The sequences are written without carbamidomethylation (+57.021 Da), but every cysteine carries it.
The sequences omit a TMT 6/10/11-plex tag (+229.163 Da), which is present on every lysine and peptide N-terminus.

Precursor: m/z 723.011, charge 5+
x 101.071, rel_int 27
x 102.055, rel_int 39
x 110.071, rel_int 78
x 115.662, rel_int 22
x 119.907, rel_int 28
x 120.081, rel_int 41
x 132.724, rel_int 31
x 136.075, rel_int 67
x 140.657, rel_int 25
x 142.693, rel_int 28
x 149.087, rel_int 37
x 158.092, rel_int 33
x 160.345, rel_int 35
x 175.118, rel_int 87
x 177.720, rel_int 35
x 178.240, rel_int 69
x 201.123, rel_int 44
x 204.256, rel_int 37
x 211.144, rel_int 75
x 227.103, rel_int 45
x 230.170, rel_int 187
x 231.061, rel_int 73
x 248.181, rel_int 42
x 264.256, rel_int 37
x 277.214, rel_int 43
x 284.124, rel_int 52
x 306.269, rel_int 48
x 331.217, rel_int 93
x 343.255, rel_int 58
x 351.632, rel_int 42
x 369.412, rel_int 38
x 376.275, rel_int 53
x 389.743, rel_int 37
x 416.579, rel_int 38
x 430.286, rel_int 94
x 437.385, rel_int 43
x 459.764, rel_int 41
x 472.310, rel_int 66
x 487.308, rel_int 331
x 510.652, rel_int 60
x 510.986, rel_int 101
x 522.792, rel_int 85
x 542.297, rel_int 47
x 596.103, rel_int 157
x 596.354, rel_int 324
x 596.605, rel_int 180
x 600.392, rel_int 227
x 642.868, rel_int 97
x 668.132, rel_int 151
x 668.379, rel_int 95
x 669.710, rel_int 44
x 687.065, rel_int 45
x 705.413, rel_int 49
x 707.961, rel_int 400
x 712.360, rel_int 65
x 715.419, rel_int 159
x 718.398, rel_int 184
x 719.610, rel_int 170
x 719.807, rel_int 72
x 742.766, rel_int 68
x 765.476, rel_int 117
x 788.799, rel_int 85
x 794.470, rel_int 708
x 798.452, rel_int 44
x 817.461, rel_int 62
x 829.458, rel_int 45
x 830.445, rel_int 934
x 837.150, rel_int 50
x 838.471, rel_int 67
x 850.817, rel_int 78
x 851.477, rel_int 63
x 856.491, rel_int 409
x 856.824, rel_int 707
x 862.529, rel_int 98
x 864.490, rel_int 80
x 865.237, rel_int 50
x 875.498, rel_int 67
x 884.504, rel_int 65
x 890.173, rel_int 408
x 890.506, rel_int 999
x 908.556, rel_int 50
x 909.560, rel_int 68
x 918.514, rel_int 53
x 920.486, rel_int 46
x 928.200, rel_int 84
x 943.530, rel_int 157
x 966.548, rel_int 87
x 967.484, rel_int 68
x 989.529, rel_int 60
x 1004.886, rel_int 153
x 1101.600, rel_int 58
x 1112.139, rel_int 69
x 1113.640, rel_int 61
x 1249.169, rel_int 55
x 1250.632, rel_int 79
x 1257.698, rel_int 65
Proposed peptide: TVGIDDLTGEPLIQREDDKPETVVKR
Estimated confidence: 0.99
PTMs: only the fixed ones
Matched intensity: 59%
Protein match: GTP:AMP phosphotransferase AK3, mitochondrial (AK3, A0ABI7WSE2)
Species: Felis catus
Observed mass: 3610.019 Da
Assigned peaks: 101.071 immonium Q, 102.055 immonium E, 158.092 y1-NH3, 175.118 y1, 230.170 intact tag, 284.124 int GEP, 331.217 b1, 430.286 b2, 472.310 y8 3+, 487.308 b3, 510.652 y9 3+, 510.986 y9 3+ M+1, 600.392 b4, 707.961 y8 2+, 715.419 b5, 719.610 prec-NH3 5+, 719.807 prec-NH3 5+ M+1, 765.476 y9 2+, 794.470 y16 3+, 830.445 b6, 856.491 y18 3+, 856.824 y18 3+ M+1, 890.173 y19 3+, 890.506 y19 3+ M+1, 943.530 b7, 1101.600 b9

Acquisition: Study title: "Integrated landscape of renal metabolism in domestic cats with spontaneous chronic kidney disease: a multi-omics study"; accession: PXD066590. The sample originates from Felis catus. The sample: material: kidney medulla. The proteins were cleaved with trypsin. Run on Orbitrap Fusion Lumos.